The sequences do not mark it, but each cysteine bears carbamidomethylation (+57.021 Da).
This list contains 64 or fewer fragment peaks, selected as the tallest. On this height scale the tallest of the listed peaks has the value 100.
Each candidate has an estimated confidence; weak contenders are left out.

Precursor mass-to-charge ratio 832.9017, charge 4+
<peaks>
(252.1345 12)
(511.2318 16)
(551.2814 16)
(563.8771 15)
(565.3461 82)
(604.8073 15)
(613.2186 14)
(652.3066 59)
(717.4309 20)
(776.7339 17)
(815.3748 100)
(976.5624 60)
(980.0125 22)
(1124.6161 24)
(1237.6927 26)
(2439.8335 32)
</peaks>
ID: HSAIDGAYFGTSFPAM[Oxidation]FFQNFPNTVPIHAK (confidence 0.60)
Observed mass: 3327.578 Da
Peaks accounted for:
mz,ion
565.3461,y5
652.3066,b7
815.3748,b8
976.5624,y9
1237.6927,y11

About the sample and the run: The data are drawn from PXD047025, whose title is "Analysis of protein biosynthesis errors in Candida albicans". The sample was sourced from Candida albicans. Glass-bead lysis, then 12% SDS-PAGE with 8 gel fractions per lane and in-gel tryptic digestion. C18 nanoLC with a 92 min gradient on a Q Exactive, DDA top-10 HCD. Reinjections used exclusion lists of the most abundant peptides. Experimental condition: strain: T0; genotype: wild type; material: cells; medium: YPD; time: exponential phase (OD 1.0-1.5). Cleavage enzyme: trypsin. Measured on Q Exactive.